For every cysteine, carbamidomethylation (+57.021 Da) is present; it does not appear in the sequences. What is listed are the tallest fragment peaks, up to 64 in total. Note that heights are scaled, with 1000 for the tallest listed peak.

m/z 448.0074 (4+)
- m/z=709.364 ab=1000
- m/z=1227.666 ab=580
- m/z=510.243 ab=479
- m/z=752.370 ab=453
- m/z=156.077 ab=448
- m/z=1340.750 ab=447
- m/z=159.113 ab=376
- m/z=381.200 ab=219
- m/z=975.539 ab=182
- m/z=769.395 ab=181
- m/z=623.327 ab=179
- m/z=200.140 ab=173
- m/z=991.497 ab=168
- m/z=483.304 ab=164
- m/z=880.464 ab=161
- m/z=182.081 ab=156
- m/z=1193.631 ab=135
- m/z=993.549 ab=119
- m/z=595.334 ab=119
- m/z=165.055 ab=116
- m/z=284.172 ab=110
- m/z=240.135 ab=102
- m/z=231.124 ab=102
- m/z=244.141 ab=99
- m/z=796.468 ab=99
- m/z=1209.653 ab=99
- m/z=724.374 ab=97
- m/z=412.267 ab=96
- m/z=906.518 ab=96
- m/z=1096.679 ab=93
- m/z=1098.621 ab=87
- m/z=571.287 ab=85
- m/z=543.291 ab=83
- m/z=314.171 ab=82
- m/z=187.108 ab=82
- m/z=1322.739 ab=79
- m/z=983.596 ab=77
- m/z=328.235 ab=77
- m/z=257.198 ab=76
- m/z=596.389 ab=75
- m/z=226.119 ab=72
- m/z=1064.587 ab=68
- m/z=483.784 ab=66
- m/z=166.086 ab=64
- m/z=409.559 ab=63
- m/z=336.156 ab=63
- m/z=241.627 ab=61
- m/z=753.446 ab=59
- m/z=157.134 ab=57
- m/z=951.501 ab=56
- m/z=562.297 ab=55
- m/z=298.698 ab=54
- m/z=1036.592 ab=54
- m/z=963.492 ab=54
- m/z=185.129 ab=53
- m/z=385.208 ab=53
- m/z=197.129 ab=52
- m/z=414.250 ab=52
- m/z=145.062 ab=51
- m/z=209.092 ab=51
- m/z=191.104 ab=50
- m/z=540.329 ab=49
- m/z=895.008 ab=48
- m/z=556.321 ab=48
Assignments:
mz,ion
156.077,y1 +H
284.172,y2 +K
412.267,y3 +K
483.304,y4 +A
596.389,y5 +I
298.698,y5^2+
796.468,y7 +AE
244.141,b2 +SR
381.200,b3 +H
191.104,b3^2+
510.243,b4 +E
623.327,b5 +L
752.370,b6 +E
880.464,b7 +K
993.549,b8 +L
1064.587,b9 +A
1193.631,b10 +E
975.539,b8-H2O
595.334,a5
724.374,a6
1036.592,a9
895.008,precursor^2+
314.171,int(LAE)
328.235,int(AKK)
385.208,int(AEIA)
Top hit: SRHELEKLAEIAKKH, probability 99%
Theoretical neutral mass: 1788.0006 Da; Mass error: -0.1 ppm; Share of listed intensity explained: 41%; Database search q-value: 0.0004; Source protein: Kynurenine--oxoglutarate transaminase (nkat-3, Q8MP09); Location: 210-224; Protein's organism: Caenorhabditis elegans; Order not shown by the fragments: S1-R2

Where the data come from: The sample was taken from Caenorhabditis elegans. Protease for the digest: chymotrypsin.